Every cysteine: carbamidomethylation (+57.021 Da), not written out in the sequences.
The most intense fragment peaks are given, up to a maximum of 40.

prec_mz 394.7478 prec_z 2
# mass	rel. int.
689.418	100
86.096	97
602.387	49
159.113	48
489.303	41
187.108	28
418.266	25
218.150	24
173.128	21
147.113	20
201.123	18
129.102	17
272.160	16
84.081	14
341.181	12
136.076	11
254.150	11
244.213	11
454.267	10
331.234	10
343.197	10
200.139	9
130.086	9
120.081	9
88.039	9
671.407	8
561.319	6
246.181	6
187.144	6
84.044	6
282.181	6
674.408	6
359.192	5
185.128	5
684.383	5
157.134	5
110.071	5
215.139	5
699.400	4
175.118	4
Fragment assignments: y_1 (147.113), y_2 (218.150), y_3 (331.234), y_4 (418.266), y_5 (489.303), y_6 (602.387), y_7 (689.418), b_2 (187.108), y_1-H2O (129.102), y_1-NH3 (130.086), y_2-H2O (200.139), y_2-NH3 (201.123), y_7-H2O (671.407), b_3-H2O (282.181), a_2 (159.113), internal LA-CO (157.134), internal LA (185.128), internal SLA-H2O (254.150), internal SLA (272.160), internal ASLA (343.197), internal SLAS (359.192), immonium K-NH3 (84.081), immonium L/I (86.096)
ID: VSLASLAK
Match probability: 99%
Mods: none; Elemental formula: C35H65N9O11; Precursor error: +0.9 ppm; Bonds covered: 7 of 7; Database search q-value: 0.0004; Order not shown by the fragments: none

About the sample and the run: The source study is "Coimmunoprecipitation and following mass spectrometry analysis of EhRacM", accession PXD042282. In terms of species, the sample is from Entamoeba histolytica HM-1:IMSS. Enzyme used for proteolysis: trypsin. Spectra from Orbitrap Fusion Lumos.